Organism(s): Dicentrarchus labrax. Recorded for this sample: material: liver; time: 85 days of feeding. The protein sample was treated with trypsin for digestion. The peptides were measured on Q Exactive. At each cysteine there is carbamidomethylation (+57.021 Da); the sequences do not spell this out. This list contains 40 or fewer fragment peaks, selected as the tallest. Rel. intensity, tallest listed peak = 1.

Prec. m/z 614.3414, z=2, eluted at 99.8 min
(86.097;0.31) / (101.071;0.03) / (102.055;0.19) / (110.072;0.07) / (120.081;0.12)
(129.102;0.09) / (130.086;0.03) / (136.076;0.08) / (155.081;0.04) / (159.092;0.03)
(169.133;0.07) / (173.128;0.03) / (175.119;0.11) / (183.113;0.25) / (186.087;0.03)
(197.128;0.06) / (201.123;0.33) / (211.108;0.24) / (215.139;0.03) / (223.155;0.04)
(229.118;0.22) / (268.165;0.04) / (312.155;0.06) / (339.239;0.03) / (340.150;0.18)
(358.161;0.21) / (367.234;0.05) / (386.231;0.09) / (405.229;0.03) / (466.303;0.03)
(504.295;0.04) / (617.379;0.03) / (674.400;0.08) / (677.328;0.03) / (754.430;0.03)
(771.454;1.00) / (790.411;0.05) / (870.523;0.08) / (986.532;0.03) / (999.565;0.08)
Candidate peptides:
* EVEVPGLVVMR	very strong, 99%
Theoretical neutral mass: 1226.6693 Da; Precursor error: -0.9 ppm; Explained intensity: 77%; Backbone bonds with an ion: 8 of 10; From protein: Phytanoyl-CoA dioxygenase, peroxisomal (phyh, A0A8P4K2P9); Protein positions: 88-98; Order not shown by the fragments: E1-V2, V9-M10
Fragment annotation:
(86.097;0.31) = immonium L/I / (101.071;0.03) = unknown / (102.055;0.19) = a1 / (110.072;0.07) = unknown / (120.081;0.12) = unknown
(129.102;0.09) = unknown / (130.086;0.03) = unknown / (136.076;0.08) = unknown / (155.081;0.04) = internal PG / (159.092;0.03) = unknown
(169.133;0.07) = internal VP-CO / (173.128;0.03) = unknown / (175.119;0.11) = y1 / (183.113;0.25) = unknown / (186.087;0.03) = unknown
(197.128;0.06) = internal VP / (201.123;0.33) = a2 / (211.108;0.24) = b2-H2O / (215.139;0.03) = unknown / (223.155;0.04) = unknown
(229.118;0.22) = b2 / (268.165;0.04) = internal PGL / (312.155;0.06) = unknown / (339.239;0.03) = unknown / (340.150;0.18) = b3-H2O
(358.161;0.21) = b3 / (367.234;0.05) = internal VPGL / (386.231;0.09) = y7++ / (405.229;0.03) = y3 / (466.303;0.03) = internal PGLVV
(504.295;0.04) = y4 / (617.379;0.03) = y5 / (674.400;0.08) = y6 / (677.328;0.03) = unknown / (754.430;0.03) = y7-NH3
(771.454;1.00) = y7 / (790.411;0.05) = unknown / (870.523;0.08) = y8 / (986.532;0.03) = unknown / (999.565;0.08) = y9